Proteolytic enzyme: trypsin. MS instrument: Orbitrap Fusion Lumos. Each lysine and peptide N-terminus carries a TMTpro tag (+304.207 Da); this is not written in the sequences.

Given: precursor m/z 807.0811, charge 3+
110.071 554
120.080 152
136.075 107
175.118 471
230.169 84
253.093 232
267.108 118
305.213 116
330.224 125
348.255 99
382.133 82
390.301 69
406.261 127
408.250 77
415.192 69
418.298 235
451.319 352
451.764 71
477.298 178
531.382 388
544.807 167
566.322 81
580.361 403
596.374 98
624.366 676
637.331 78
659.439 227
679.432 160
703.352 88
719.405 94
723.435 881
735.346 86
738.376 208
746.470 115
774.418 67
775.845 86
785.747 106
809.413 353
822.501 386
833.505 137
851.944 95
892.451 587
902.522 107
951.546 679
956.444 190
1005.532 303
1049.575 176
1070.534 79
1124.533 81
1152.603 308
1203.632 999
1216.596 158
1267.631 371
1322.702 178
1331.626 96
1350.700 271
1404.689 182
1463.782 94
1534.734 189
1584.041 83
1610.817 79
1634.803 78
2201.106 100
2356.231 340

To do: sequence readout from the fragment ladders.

With m/z 807.0811 and charge 3+, the precursor has a neutral mass of 2418.221 Da.

We read the y series from the C-terminus, starting from water plus a proton (19.018):
y1 175.118: +156.100 = R
y ion 637.331: +462.213 = an open gap
y ion 738.376: +101.045 = T
y ion 809.413: +71.037 = A
y ion 956.444: +147.031 = M(+15.99)
y ion 1216.596: +260.152 = perhaps F + L/I (order unknown)
y ion 1331.626: +115.030 = D
Remainder from the last y ion to MH+: 1087.60 = an open gap

b ladder (N-terminus first), start = proton (1.007):
b1 406.261: +405.254 = T with the terminal +304.21
b2 477.298: +71.037 = A
b3 624.366: +147.068 = F
b4 723.435: +99.069 = V
b5 822.501: +99.066 = V
b6 951.546: +129.045 = E
b8 1203.632: +252.086 = perhaps D + H (order unknown)
b9 1350.700: +147.068 = F
b10 1463.782: +113.082 = L/I
b11 1610.817: +147.035 = M(+15.99)

Given the precursor mass, the b ion at 951.546 and the y ion at 1331.626 break bonds that are 137.06 apart: H

Together the steps give TAFVVEHDFLM[Oxidation]AT<462.213>R, with each open stretch written as its mass. Each L may be isoleucine.

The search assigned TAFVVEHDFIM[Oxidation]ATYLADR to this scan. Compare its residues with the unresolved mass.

462.213: YLAD, 462.211 by calculation
Calculated mass 2418.221 Da; observed 2418.221 Da.

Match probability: 99%
Identified fragments: 110.071 [Imm-H]; 120.080 [Imm-F]; 136.075 [Imm-Y]; 175.118 [y1]; 253.093 [int HD]; 267.108 [int EH]; 305.213 [tag ion]; 382.133 [int EHD]; 406.261 [b1]; 477.298 [b2]; 544.807 [b7(2+)]; 596.374 [a3]; 624.366 [b3]; 637.331 [y5]; 723.435 [b4]; 738.376 [y6]; 785.747 [precursor-CH4SO(3+)]; 809.413 [y7]; 822.501 [b5]; 892.451 [y8-CH4SO]; 951.546 [b6]; 956.444 [y8]; 1005.532 [y9-CH4SO]; 1152.603 [y10-CH4SO]; 1203.632 [b8]; 1216.596 [y10]; 1267.631 [y11-CH4SO]; 1322.702 [a9]; 1331.626 [y11]; 1350.700 [b9]; 1404.689 [y12-CH4SO]; 1463.782 [b10]; 1610.817 [b11]